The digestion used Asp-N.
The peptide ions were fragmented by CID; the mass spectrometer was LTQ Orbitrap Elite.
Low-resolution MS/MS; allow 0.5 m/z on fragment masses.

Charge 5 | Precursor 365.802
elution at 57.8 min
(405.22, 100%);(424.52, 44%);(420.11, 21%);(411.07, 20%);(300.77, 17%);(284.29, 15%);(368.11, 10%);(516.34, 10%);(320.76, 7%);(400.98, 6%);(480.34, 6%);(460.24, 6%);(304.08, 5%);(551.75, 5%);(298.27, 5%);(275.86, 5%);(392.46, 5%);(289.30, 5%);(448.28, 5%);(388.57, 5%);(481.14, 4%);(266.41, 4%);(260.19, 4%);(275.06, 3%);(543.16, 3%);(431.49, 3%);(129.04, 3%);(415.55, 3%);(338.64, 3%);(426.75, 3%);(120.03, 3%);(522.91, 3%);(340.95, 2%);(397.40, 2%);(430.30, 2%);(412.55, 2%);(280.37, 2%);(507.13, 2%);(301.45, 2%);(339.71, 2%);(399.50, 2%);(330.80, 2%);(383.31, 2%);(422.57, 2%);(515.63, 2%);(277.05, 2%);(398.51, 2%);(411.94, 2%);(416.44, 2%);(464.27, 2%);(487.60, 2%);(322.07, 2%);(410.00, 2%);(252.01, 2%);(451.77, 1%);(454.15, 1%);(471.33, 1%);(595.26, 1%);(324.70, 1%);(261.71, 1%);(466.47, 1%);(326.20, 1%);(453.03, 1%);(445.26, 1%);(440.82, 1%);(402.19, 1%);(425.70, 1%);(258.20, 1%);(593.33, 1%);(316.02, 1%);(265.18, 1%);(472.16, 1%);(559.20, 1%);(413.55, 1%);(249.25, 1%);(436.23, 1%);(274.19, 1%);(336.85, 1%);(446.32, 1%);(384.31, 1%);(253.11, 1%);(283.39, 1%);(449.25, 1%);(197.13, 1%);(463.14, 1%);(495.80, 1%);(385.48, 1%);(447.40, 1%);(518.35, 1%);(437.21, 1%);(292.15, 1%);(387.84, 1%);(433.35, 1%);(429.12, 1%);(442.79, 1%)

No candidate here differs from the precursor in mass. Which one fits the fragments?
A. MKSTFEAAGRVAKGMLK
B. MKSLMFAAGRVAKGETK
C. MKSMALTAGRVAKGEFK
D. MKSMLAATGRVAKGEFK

Which one? A, MKSTFEAAGRVAKGMLK. Matched ions (b and y): 18 for A, 11 for B, 11 for C and 11 for D.

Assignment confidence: secure
Peaks accounted for: y9 2+ 480.34 | y11 3+ 368.11 | y12 3+ 411.07 | y12-H2O 3+ 405.22 | a4 420.11 | immonium F 120.03